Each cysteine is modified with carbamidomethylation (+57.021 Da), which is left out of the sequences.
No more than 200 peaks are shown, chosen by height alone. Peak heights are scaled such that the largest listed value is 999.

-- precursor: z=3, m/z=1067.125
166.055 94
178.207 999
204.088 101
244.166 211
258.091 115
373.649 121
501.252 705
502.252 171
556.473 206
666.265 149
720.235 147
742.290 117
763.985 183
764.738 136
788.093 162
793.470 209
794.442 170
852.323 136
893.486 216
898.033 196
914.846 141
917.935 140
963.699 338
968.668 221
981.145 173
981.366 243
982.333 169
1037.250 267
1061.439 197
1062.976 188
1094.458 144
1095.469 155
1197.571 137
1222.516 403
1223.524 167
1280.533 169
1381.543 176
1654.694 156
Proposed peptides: {"FRCSDGEELQGPGLSWGDFGDWSDPCPK": 0.90}
Mods: only the fixed ones; Share of listed intensity explained: 33%; Bond coverage: 8 of 27; Neutral mass: 3198.353 Da; Stretches of unproven order: F1-D5, G6-E7, G11-F19, G20-D24, P25-C26, P27-K28
Fragment annotation:
| m/z | ion |
|---|---|
| 244.166 | y2+ |
| 501.252 | y4+ |
| 502.252 | y4+ isotope |
| 666.265 | b5+ |
| 852.323 | b7+ |
| 981.366 | b8+ |
| 1061.439 | y9+ |
| 1094.458 | b9+ |
| 1095.469 | b9+ isotope |
| 1222.516 | b10+ |
| 1223.524 | b10+ isotope |

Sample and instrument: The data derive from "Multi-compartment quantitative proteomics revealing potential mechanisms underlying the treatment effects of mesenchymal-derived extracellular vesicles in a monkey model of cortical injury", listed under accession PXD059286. Sample origin: Macaca mulatta. Recorded for this sample: material: depleted plasma; health: cortical injury of primary motor cortex; time: 14 days after injury (before second infusion). Peptides were produced with trypsin as the protease. Note that the data were acquired on Orbitrap Fusion Lumos with HCD fragmentation.